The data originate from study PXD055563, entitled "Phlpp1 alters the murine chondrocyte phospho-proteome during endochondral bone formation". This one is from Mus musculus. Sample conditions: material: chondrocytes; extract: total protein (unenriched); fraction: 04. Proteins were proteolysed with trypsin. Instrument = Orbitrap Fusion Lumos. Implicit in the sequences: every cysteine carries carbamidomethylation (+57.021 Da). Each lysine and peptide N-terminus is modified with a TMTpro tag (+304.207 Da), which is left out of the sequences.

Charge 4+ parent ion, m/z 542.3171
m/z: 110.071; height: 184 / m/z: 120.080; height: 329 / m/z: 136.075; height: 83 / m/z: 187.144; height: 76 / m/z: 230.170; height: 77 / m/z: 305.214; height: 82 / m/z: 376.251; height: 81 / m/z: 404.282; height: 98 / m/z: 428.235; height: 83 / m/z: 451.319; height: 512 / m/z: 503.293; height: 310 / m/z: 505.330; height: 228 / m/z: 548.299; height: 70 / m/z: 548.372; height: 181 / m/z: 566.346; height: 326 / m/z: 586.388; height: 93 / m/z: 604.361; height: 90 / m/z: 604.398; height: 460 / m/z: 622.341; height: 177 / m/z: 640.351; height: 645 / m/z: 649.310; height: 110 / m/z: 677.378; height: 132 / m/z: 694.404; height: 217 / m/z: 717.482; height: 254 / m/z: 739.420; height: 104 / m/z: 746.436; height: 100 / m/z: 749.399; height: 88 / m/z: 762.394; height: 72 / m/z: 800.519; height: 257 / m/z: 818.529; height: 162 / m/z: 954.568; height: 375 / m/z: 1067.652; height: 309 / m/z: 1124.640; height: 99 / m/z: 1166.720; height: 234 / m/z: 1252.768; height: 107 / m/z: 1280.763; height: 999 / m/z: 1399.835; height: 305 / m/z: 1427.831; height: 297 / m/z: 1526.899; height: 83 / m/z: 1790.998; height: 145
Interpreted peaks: 110.07 [immonium H], 120.08 [immonium F], 305.21 [intact tag], 376.25 [b1+], 503.29 [y4+], 586.39 [b3+], 622.34 [y5-H2O+], 640.35 [y5+], 739.42 [y6+], 954.57 [b6+], 1067.65 [b7+], 1166.72 [b8+], 1252.77 [a9+], 1280.76 [b9+], 1399.84 [a10+], 1427.83 [b10+], 1526.90 [b11+], 1791.00 [y15+]
Suggested sequence: APIRPDIVNFVHTNLR - very high
Modifications: only the fixed ones; Chemical formula: C92[13C]7H161N27[15N]2O25; Share of listed intensity explained: 56%; Cleavages seen: 9 of 15; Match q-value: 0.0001; From protein: Large ribosomal subunit protein uL4 (Rpl4, Q9D8E6); Residues: 30-45; Neutral mass: 2165.239 Da; Order taken from the database: P2-I3, R4-D6, T13-R16